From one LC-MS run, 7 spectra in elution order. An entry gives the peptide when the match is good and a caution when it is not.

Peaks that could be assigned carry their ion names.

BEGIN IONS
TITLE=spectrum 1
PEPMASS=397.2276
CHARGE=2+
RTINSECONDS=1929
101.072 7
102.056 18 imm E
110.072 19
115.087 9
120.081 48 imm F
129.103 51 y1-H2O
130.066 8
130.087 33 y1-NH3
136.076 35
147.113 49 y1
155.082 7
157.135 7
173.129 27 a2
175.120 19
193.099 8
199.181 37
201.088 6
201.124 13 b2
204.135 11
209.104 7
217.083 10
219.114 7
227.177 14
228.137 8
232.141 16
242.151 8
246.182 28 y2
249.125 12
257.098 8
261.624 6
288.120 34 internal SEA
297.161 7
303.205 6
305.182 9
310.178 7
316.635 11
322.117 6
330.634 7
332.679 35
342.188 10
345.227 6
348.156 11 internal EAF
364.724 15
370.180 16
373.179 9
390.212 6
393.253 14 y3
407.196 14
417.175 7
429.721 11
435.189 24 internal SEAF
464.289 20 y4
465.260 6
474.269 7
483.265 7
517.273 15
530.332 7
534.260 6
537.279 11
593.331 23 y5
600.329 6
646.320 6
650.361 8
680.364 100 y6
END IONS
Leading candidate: ISEAFVK 0.99

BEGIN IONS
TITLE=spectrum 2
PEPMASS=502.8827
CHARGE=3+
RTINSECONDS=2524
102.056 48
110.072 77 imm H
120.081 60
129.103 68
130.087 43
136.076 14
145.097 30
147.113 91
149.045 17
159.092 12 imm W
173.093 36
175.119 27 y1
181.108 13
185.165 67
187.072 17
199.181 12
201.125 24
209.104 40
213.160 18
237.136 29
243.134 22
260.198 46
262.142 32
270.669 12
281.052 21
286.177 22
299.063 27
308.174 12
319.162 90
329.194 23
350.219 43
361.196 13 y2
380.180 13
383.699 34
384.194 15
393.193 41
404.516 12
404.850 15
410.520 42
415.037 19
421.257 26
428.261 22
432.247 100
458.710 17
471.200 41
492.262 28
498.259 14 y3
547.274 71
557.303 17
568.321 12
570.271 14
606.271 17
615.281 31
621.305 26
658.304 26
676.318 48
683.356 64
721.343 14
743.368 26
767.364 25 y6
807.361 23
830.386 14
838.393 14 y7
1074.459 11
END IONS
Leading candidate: TM[Oxidation]SM[Oxidation]WAGPDHWR 0.90
Probable second peptide in the scan: IVHAFDM[Oxidation]EDLGDK, charge 3, m/z 502.57; its peaks: y1 147.113, b2 213.160, y2 262.142, y3 319.162, b3 350.219, b4 421.257, y4 432.247, y5 547.274, b5 568.321, y6 676.318, b6 683.356, b7 830.386, b9 1074.459

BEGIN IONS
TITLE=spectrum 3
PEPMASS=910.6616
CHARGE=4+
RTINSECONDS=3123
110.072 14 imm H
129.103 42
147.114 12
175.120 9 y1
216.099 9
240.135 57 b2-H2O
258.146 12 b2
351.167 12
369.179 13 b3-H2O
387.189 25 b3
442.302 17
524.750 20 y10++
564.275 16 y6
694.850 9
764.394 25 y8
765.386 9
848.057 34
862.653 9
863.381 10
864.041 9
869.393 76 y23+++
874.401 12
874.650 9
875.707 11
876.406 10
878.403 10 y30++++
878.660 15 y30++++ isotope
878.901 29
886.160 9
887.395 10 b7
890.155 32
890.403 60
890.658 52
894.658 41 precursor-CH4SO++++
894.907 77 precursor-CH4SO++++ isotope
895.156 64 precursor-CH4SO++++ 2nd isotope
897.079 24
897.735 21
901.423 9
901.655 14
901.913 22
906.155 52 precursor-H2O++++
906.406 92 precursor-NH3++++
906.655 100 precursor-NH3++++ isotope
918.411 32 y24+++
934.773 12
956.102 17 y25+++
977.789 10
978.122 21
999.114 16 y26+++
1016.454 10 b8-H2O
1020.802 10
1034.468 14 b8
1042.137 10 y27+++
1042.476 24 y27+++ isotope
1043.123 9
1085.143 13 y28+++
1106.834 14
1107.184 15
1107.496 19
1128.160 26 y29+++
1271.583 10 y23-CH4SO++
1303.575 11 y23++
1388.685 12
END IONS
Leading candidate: EKEEEELFPESERPEM[Oxidation]LSEQEHM[Oxidation]SISGSSAR 0.90

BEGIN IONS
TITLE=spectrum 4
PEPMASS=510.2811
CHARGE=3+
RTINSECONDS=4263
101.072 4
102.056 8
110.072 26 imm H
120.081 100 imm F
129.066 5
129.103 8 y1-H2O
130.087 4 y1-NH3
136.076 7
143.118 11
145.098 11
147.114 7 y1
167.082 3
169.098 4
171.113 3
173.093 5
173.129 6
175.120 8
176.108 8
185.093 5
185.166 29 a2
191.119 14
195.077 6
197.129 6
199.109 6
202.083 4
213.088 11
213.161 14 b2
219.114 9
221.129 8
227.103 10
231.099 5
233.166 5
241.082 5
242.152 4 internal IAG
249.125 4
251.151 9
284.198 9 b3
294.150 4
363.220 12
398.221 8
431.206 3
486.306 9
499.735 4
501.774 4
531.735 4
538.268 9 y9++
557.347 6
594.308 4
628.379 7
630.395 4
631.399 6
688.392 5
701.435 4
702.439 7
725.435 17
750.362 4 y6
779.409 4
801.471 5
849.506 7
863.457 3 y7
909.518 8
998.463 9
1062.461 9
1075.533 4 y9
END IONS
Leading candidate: VIAGLPDLTFM[Oxidation]HAK 0.90

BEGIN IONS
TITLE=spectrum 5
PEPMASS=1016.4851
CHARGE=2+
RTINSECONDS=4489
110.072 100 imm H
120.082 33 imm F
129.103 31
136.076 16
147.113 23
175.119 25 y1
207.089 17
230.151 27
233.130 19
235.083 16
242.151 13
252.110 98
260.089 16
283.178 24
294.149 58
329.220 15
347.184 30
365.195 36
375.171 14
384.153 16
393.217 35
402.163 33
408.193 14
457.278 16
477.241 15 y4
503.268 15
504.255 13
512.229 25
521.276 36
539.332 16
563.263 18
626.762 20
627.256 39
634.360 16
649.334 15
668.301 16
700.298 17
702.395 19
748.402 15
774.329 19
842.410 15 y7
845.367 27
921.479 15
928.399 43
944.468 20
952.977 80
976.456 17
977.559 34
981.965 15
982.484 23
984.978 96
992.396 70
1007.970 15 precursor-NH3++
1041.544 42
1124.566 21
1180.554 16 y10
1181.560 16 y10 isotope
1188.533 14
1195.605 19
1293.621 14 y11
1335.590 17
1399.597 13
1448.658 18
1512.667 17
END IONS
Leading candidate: SDFFELLSNHHLDSQSR 0.90

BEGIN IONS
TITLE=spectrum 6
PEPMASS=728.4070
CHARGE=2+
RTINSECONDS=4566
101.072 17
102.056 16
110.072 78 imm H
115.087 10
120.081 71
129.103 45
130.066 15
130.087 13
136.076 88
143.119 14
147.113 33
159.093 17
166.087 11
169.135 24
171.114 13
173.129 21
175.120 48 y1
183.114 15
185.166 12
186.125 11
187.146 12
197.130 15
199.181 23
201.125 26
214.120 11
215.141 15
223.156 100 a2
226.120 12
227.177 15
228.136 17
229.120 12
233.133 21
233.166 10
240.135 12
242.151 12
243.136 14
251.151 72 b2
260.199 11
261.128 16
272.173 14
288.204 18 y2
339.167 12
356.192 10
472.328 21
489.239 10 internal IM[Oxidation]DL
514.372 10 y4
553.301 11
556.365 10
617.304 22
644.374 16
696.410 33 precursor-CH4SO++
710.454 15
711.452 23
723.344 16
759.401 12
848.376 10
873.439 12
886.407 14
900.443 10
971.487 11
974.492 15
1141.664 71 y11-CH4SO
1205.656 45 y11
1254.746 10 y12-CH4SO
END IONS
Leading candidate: HIGTSAIM[Oxidation]DLLLR 0.55; HIGTSALM[Oxidation]DLLLR 0.30
The I/L forms fit the peaks equally well.

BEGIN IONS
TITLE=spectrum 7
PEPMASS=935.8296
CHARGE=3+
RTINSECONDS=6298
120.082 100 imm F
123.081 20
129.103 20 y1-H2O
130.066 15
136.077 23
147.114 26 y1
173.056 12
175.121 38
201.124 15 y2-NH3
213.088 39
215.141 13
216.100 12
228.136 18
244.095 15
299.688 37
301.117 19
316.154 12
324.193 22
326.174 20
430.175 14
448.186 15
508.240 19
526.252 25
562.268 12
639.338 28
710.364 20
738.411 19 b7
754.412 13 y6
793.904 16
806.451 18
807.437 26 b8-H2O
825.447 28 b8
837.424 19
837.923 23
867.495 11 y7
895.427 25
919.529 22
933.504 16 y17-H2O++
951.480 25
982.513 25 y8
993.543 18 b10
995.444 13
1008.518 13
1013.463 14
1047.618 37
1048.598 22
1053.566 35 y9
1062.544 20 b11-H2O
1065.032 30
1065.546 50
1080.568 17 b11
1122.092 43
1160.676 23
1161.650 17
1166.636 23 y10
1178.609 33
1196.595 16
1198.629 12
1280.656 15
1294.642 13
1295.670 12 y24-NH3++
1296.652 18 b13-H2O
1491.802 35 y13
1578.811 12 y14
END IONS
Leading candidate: TPVQQLASPASFSPDILADIFELFAK 0.90

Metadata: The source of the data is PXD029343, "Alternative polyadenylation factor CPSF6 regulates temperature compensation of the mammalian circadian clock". The sample was sourced from Homo sapiens. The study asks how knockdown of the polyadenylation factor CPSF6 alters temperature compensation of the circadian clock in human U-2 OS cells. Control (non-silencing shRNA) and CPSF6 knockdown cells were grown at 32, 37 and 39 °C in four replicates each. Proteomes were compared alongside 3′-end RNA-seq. Conditions of this sample: strain: U-2 OS; material: cells. Proteolysis: trypsin. MS/MS on Q Exactive HF, fragmentation by HCD.